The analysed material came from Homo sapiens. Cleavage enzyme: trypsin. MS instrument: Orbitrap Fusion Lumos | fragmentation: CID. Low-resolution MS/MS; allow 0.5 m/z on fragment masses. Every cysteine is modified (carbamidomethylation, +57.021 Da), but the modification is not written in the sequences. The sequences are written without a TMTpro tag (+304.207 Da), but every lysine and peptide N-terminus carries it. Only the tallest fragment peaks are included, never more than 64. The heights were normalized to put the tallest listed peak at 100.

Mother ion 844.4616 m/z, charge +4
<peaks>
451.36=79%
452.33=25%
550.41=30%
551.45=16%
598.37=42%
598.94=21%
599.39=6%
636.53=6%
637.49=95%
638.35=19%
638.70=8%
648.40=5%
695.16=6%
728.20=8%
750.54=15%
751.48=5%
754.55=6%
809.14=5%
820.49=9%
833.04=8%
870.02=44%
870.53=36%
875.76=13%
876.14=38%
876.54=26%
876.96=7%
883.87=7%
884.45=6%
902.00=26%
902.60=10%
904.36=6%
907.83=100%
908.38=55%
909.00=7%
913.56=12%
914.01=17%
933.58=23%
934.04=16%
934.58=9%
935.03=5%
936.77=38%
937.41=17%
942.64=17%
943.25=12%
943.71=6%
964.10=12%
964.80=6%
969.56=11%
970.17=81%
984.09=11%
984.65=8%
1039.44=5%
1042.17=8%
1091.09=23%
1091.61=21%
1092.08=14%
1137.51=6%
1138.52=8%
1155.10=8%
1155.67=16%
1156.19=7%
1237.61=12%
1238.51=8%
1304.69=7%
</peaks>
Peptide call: TEIDKPSQMQVTDVQDNSISVK, probability 0.99
Bond coverage: 8 of 21
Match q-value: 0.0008
Taxon: Homo sapiens
Neutral mass: 3373.817 Da
Assignments: 451.36: y(1), 550.41: y(2), 637.49: y(3), 750.54: y(4), 648.40: b(3), 754.55: b(8)(2+), 984.09: b(12)(2+), 1155.10: b(15)(2+), 933.58: b(11)(2+) or y(6)-18, 452.33: y(1) 13C, 638.35: y(3) 13C, 751.48: y(4) 13C